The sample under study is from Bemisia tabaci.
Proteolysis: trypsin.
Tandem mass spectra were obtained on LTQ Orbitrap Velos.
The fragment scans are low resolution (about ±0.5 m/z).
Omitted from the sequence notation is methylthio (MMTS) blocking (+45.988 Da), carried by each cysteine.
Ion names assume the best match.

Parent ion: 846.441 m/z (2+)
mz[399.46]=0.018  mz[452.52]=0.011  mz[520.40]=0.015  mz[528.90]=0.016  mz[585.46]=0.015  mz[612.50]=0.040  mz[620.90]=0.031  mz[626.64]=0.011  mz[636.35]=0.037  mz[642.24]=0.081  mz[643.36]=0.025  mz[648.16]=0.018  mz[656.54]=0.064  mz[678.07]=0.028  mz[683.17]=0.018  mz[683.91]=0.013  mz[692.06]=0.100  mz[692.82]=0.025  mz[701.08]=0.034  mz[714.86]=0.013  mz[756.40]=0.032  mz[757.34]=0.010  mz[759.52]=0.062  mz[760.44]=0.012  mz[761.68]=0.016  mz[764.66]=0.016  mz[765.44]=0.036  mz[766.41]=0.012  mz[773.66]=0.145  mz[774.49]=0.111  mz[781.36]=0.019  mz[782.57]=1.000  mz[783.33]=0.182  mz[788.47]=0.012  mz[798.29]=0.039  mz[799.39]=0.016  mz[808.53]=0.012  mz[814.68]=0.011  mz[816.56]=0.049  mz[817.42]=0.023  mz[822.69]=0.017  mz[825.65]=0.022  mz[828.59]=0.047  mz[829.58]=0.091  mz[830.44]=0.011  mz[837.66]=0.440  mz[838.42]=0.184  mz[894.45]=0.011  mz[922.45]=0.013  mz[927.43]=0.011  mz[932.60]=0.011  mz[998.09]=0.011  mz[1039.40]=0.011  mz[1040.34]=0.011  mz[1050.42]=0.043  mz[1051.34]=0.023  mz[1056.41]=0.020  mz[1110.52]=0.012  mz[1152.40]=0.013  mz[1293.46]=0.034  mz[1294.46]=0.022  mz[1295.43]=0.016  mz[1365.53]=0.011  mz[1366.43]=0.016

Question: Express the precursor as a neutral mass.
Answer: Neutral mass: 1690.867 Da; formula: (m/z − 1.00728) × 2.

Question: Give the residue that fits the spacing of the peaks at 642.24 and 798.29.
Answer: The step is 156.05; arginine (R) has residue mass 156.10 and matches it.

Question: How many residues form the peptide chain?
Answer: Its length is 14 residues.

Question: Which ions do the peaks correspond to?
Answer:
b10 2+ 620.90
y6 636.35
b5 642.24
b5 13C 643.36
b12 2+ 692.06
y7 765.44
y7 13C 766.41
b13 2+ 773.66
b6 798.29
b6 13C 799.39
parent-H2O 2+ 837.66
y9 1050.42
y9 13C 1051.34
b8 1056.41

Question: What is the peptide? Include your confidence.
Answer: RLENEREELAAAYK
Assignment confidence: confident